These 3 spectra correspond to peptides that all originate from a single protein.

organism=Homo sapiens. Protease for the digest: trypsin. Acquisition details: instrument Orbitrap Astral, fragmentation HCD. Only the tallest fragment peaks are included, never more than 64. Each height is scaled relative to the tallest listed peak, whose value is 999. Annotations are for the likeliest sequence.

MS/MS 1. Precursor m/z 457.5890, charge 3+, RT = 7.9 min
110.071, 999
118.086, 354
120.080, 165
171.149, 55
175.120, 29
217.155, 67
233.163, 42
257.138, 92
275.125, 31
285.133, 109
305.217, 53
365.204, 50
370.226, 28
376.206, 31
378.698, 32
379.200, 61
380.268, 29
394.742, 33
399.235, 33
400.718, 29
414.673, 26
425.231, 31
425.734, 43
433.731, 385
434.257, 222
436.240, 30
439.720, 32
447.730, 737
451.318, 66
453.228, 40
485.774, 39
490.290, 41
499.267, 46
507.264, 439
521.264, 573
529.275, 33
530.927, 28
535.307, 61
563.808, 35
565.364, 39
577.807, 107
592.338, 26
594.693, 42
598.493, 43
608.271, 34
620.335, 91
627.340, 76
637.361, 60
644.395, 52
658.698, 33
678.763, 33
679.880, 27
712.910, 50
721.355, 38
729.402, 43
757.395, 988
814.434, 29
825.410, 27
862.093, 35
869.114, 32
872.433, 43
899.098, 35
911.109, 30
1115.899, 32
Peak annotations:
110.071,H immonium
757.395,b3
447.730,b4^2
521.264,b5^2
118.086,y1
434.257,b1
120.080,F immonium
285.133,internal HF
577.807,b6^2
257.138,internal HF-CO
620.335,b2
627.340,b7^2
217.155,y2
379.200,b3^2
729.402,a3
608.271,internal WHHF
275.125,internal HH
592.338,a2
Plausible peptides:
1) [TMTpro]-EWHHFLVV (confidence 99%)

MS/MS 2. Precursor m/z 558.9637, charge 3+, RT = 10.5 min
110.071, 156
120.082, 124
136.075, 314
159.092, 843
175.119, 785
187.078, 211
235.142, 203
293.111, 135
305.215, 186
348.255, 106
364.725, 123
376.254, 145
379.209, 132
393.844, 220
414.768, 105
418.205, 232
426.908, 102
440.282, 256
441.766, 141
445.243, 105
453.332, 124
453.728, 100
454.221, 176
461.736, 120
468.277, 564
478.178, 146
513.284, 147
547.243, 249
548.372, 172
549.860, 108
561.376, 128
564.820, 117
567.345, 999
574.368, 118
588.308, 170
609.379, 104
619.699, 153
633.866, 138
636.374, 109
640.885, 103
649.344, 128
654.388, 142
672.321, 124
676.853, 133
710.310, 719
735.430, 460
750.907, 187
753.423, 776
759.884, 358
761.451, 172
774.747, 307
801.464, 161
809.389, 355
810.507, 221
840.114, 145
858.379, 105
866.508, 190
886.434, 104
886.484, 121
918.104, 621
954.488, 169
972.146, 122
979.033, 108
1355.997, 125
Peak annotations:
567.345,b2
159.092,W immonium
175.119,y1
753.423,b3
710.310,y5
468.277,b1
136.075,Y immonium
440.282,a1
547.243,y4
418.205,y3
866.508,b4
305.215,whole tag
293.111,internal YE
461.736,y7^2
Plausible peptides:
1) [TMTpro]-YVWLVYEQDR (confidence 99%)

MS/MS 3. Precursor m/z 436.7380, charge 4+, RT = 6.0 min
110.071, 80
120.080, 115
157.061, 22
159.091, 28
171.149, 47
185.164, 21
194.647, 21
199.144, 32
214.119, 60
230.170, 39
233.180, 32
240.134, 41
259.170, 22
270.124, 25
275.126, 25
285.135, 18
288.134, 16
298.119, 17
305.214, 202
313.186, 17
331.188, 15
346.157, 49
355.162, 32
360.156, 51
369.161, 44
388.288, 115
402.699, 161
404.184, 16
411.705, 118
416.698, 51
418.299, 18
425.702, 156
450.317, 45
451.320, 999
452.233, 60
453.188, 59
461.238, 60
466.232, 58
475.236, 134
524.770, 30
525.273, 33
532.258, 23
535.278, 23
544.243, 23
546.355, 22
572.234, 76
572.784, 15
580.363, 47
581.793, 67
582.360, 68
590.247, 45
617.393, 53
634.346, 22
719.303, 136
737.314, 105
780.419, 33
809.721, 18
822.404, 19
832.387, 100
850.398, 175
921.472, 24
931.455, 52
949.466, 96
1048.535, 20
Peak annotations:
451.320,y1
305.214,whole tag
850.398,b6
425.702,b6^2
719.303,b5-H2O
475.236,b7^2
120.080,F immonium
737.314,b5
832.387,b6-H2O
949.466,b7
110.071,H immonium
572.234,b4-H2O
582.360,y2
581.793,b9^2
214.119,internal VN
453.188,b3
466.232,b7-H2O^2
931.455,b7-H2O
360.156,b5-H2O^2
416.698,b6-H2O^2
171.149,internal VV-CO
590.247,b4
369.161,b5^2
525.273,b8^2 isotope
199.144,internal VV
524.770,b8^2
159.091,W immonium
275.126,internal HH
921.472,a7
535.278,internal HHFL
1048.535,b8
822.404,a6
285.135,internal HF
313.186,internal VVN
298.119,b2-H2O
288.134,a2
572.784,b9-H2O^2
Plausible peptides:
1) EWHHFLVVNMK[TMTpro] (confidence 99%)

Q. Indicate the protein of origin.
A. Phosphatidylethanolamine-binding protein 1 (PEBP1, P30086).

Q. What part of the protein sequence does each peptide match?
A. EWHHFLVV (83-90), EWHHFLVVNMK (83-93), YVWLVYEQDR (120-129).

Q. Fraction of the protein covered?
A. Coverage = 21/187 residues = 11%.